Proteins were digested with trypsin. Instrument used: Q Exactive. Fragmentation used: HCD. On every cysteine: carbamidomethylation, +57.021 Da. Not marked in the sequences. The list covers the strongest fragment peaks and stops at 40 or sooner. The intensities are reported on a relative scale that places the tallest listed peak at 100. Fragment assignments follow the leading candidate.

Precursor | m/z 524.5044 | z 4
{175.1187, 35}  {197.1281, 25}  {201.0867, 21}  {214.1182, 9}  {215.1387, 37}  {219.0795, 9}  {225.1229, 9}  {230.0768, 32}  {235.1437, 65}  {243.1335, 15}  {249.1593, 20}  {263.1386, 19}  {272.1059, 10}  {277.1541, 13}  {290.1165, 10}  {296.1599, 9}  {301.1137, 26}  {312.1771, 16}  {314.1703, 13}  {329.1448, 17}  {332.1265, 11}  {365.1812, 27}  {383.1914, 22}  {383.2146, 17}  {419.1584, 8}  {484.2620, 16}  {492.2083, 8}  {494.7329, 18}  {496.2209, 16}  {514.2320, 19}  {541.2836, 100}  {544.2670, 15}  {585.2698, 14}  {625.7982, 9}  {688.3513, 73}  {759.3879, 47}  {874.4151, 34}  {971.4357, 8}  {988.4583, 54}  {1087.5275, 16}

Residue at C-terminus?
Arginine [R].

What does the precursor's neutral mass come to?
2093.988 Da, from (m/z − 1.00728) × 4.

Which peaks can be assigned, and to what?
175.1187 y1
312.1771 y2
383.2146 y3
484.2620 y4
541.2836 y5
688.3513 y6
759.3879 y7
874.4151 y8
988.4583 y9
494.7329 y9(2+)
1087.5275 y10
544.2670 y10(2+)
625.7982 y11(2+)
243.1335 b2
314.1703 b3
971.4357 y9-NH3
225.1229 b2-H2O
296.1599 b3-H2O
383.1914 b4-H2O
514.2320 b5-H2O
585.2698 b6-H2O
215.1387 a2
201.0867 int. AE
214.1182 int. VN
219.0795 int. SM
230.0768 int. ND
235.1437 int. YV-CO
249.1593 int. IY-CO
263.1386 int. YV
272.1059 int. ASM-H2O
277.1541 int. IY
290.1165 int. ASM
301.1137 int. NDA
329.1448 int. VND
332.1265 int. MAE
419.1584 int. SMAE
492.2083 int. YVND

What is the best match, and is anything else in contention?
ELASMAEIYVNDAFGTAHR
Est. probability: 0.99

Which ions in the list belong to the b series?
b2 and b3.